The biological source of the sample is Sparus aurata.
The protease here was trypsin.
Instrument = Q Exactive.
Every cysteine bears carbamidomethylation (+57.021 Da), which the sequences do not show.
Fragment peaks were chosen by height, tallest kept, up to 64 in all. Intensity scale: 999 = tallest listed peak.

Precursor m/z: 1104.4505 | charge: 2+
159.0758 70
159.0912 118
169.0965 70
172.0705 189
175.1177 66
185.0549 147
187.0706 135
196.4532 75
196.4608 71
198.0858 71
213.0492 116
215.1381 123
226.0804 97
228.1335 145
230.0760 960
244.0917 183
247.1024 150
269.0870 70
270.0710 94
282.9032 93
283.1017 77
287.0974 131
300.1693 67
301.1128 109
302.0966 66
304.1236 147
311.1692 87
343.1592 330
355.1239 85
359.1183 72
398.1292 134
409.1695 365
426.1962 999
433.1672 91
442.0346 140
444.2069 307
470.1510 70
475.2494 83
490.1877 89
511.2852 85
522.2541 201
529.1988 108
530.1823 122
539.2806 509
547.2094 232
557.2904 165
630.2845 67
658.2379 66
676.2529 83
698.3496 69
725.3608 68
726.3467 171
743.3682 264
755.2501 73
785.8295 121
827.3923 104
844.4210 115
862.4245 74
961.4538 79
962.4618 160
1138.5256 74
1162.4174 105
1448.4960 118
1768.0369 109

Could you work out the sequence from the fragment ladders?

Given a precursor m/z of 1104.4505 and a charge of 2+, the neutral mass equals 2206.886 Da.

The y ions, taken from the C-terminus, build up from water plus a proton (19.018):
y2 247.1024: +228.0846 = perhaps M + P, or N + N (order unknown)
y3 304.1236: +57.0212 = G
y4 433.1672: +129.0436 = E
y5 490.1877: +57.0205 = G
y6 547.2094: +57.0217 = G
y7 676.2529: +129.0435 = E
y? 1162.4174: +486.1645 = a stretch that the mass alone does not identify
What remains between the final y ion and the whole peptide (MH+)? 1045.48 = a stretch that the mass alone does not identify

b series, reading in from the N-terminus, initial value a proton (1.007):
b2 230.0760: +229.0687 = perhaps D + N (order unknown)
b3 343.1592: +113.0832 = L/I
b4 444.2069: +101.0477 = T
b5 557.2904: +113.0835 = L/I
b6 743.3682: +186.0778 = W
b7 844.4210: +101.0528 = T

Between the cleavages of b 844.4210 and y 1162.4174, by the precursor mass: 202.06 = perhaps A + M, or D + S (order unknown)

Combined: [229.0687]LTLWT[202.06][486.1645]EGGEG[228.0846]. These steps give only the mass of each gap. Leu and Ile weigh the same, so both are written L.

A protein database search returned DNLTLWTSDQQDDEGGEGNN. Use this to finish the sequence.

229.0687 Da is DN, whose residues add up to 229.070.
202.06 Da is SD, whose residues add up to 202.059.
486.1645 Da is QQDD, whose residues add up to 486.171.
228.0846 Da is NN, whose residues add up to 228.086.
Total: 2206.889 Da calculated, 2206.886 Da from the precursor.

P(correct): 0.99
Fragment ions: 426.1962 b4-H2O, 230.0760 b2, 539.2806 b5-H2O, 343.1592 b3, 444.2069 b4, 743.3682 b6, 547.2094 y6, 172.0705 int(GN), 244.0917 int(DQ), 726.3467 b6-NH3, 557.2904 b5, 247.1024 y2, 304.1236 y3, 228.1335 int(NL), 187.0706 int(EG), 287.0974 y3-NH3, 215.1381 int(LT), 530.1823 y6-NH3, 159.0912 W immonium, 1448.4960 y14-NH3, 213.0492 b2-NH3, 844.4210 b7, 301.1128 int(EGN), 529.1988 y6-H2O, 1162.4174 y11, 827.3923 b7-NH3, 433.1672 y4, 490.1877 y5, 676.2529 y7, 283.1017 int(EGN-H2O), 359.1183 int(QDD), 159.0758 int(EG-CO), 725.3608 b6-H2O, 300.1693 int(LW), 302.0966 int(DEG), 658.2379 y7-H2O